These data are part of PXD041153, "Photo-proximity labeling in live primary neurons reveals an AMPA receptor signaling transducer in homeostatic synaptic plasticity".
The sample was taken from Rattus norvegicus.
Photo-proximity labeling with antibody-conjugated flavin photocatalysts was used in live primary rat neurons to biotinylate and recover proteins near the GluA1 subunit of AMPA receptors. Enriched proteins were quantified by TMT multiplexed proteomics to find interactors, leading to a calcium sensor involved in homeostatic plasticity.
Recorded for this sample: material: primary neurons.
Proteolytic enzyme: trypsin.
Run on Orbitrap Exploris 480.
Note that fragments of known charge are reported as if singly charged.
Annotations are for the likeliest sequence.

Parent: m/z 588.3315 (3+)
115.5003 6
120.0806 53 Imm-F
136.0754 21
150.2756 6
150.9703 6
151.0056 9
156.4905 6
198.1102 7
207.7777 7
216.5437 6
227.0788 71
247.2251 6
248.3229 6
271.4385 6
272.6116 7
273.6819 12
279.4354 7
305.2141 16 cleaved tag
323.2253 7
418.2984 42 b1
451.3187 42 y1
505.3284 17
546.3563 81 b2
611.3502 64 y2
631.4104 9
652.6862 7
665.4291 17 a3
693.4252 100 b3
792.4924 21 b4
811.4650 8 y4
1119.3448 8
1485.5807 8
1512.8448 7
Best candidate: [TMTpro]-IQFVC[Carbamidomethyl]SLC[Carbamidomethyl]K[TMTpro]
Certainty: near certain
Molecular formula: C66[13C]14H133N15[15N]4O20S2
Precursor mass error: -2.3 ppm
Explained intensity: 64%
Backbone bonds with an ion: 7 of 8
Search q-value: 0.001
Measured neutral mass: 1761.973 Da
Order not fixed by the main ion series: S6-L7